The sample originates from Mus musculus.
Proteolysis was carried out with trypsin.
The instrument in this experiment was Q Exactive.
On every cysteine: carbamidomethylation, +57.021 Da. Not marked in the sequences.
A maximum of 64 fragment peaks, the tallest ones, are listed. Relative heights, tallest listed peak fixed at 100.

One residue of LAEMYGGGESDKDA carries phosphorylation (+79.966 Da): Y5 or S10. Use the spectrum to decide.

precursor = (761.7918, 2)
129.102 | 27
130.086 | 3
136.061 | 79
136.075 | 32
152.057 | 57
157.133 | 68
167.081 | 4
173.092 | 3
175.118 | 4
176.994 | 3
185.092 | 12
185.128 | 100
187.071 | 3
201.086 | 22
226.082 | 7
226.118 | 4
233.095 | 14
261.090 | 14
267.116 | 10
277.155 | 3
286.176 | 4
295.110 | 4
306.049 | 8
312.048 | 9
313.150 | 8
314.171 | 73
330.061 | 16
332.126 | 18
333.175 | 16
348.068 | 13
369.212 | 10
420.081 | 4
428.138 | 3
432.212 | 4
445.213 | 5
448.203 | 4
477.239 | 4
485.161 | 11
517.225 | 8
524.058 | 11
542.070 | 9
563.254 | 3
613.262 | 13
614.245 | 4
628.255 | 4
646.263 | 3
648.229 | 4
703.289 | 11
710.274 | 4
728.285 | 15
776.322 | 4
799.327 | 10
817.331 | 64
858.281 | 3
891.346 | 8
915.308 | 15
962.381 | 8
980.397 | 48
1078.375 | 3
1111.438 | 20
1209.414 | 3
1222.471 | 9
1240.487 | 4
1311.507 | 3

Site assignment: S10 (LAEMYGGGES[Phospho]DKDA). Checked against y8 at 858.281 and y9 at 915.308: S10 fits, no fit for Y5.

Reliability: 0.99
Fragment annotation:
333.175 → y3
448.203 → y4
858.281 → y8
915.308 → y9
1078.375 → y10
1209.414 → y11
185.128 → b2
314.171 → b3
445.213 → b4
187.071 → y2-H2O
517.225 → y5-H3PO4
646.263 → y6-H3PO4
703.289 → y7-H3PO4
817.331 → y9-H3PO4
980.397 → y10-H3PO4
1111.438 → y11-H3PO4
1240.487 → y12-H3PO4
1311.507 → y13-H3PO4
157.133 → a2
286.176 → a3
173.092 → int AE-CO
201.086 → int AE
233.095 → int EM-CO
261.090 → int EM
267.116 → int MY-CO
295.110 → int MY
332.126 → int AEM
136.075 → imm. Y